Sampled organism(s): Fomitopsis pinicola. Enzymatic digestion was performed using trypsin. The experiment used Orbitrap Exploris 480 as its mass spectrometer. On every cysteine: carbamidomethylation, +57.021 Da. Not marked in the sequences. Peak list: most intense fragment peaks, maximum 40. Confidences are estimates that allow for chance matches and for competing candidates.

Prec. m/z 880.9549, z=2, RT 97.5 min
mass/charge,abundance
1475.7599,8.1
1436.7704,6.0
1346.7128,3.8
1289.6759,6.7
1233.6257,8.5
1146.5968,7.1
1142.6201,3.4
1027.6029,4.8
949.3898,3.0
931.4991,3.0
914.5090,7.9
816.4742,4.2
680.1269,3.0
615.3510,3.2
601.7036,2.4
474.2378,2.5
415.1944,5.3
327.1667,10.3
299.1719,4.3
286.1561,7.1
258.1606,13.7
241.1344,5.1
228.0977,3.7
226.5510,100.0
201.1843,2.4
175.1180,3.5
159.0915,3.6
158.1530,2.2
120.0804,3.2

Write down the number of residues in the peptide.
15 residues.

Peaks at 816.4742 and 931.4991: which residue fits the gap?
Measured gap 115.0249 versus residue mass 115.0269: a match to aspartate (D).

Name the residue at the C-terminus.
Arginine [R].

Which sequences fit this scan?
WVELSSQDVLQMLGR
Confidence: 0.99
Alternative assignments: -

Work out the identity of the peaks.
[(175.1180, "y1"), (816.4742, "y7"), (931.4991, "y8"), (1146.5968, "y10"), (1233.6257, "y11"), (1346.7128, "y12"), (1475.7599, "y13"), (286.1561, "b2"), (415.1944, "b3"), (258.1606, "a2"), (159.0915, "immonium W")]

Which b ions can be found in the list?
b2 and b3.

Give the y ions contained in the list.
y1, y7, y8, y10, y11, y12 and y13.

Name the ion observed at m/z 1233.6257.
The peak at m/z 1233.6257 is assigned to y11, which represents the last 11 residues (SSQDVLQMLGR), charge 1+.